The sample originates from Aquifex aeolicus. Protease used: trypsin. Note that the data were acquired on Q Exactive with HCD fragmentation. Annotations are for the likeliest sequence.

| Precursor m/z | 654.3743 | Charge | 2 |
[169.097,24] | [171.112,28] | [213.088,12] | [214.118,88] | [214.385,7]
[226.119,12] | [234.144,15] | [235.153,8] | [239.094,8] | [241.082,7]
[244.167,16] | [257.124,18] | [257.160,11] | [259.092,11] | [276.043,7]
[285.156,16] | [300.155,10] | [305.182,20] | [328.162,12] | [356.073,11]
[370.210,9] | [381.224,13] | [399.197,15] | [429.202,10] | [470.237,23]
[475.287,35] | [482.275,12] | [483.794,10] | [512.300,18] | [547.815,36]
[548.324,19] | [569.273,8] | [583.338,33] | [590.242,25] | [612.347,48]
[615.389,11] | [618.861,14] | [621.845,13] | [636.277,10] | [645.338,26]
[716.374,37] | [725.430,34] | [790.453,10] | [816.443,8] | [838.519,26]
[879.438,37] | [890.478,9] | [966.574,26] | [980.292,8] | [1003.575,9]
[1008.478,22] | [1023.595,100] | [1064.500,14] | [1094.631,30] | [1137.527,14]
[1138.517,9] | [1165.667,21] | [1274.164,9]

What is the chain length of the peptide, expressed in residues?
15 residues.

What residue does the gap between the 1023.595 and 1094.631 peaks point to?
The gap equals 71.036 and corresponds to alanine (A), which has a residue mass of 71.037.

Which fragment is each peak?
1023.595 = y11, 214.118 = b3, 612.347 = y6, 547.815 = y12^2, 475.287 = y5, 725.430 = y7, 583.338 = y13^2, 1094.631 = y12, 171.112 = internal GI, 838.519 = y8, 966.574 = y10, 470.237 = b7, 1165.667 = y13, 305.182 = y3, 512.300 = y11^2, 257.124 = internal AAGG, 285.156 = b4, 234.144 = y2, 399.197 = b6, 618.861 = y14^2, 257.160 = a4, 483.794 = y10^2, 890.478 = b11, 1003.575 = b12

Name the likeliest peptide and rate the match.
AAAAGGAIIHGIASK [0.99]

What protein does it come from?
Hydrogenase small subunit (mbhS1, O66894), residues 330 to 344.